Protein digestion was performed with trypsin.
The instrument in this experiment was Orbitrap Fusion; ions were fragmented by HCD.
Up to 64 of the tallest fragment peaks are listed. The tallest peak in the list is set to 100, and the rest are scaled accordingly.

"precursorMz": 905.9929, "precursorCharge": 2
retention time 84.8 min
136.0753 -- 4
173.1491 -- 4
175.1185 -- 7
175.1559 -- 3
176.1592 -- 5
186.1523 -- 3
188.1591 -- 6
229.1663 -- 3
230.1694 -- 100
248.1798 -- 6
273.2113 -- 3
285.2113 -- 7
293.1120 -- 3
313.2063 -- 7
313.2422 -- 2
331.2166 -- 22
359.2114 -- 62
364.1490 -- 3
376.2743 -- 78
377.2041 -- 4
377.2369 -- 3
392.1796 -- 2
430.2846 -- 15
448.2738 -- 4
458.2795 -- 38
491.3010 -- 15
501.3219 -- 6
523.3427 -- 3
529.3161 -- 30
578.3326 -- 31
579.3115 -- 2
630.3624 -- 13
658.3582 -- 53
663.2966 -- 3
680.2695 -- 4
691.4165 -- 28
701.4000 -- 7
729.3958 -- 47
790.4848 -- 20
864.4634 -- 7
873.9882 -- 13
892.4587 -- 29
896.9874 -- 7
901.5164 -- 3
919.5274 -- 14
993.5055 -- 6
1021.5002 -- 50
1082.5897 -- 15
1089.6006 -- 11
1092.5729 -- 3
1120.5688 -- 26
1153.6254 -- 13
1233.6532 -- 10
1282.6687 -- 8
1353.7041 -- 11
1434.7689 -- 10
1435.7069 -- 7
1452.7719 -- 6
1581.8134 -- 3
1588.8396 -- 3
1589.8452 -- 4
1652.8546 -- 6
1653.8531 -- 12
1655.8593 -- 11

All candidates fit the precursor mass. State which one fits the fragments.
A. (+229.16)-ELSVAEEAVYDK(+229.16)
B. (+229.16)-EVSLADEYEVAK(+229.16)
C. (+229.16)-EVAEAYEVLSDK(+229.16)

Option C, (+229.16)-EVAEAYEVLSDK(+229.16). Looking at matched b and y ions, we get 5 for A, 6 for B and 21 for C.

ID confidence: high, 99%
Assigned peaks: 376.2743 = y1, 491.3010 = y2, 578.3326 = y3, 691.4165 = y4, 790.4848 = y5, 919.5274 = y6, 1082.5897 = y7, 1153.6254 = y8, 1282.6687 = y9, 1353.7041 = y10, 1452.7719 = y11, 359.2114 = b1, 458.2795 = b2, 529.3161 = b3, 658.3582 = b4, 729.3958 = b5, 892.4587 = b6, 1021.5002 = b7, 1120.5688 = b8, 1233.6532 = b9, 1435.7069 = b11, 901.5164 = y6-18, 1434.7689 = y11-18, 331.2166 = a1, 430.2846 = a2, 501.3219 = a3, 630.3624 = a4, 701.4000 = a5, 864.4634 = a6, 993.5055 = a7, 1092.5729 = a8, 896.9874 = p-18^2, 293.1120 = int(YE), 364.1490 = int(EAY), 392.1796 = int(YEV), 136.0753 = imm. Y, 230.1694 = tag ion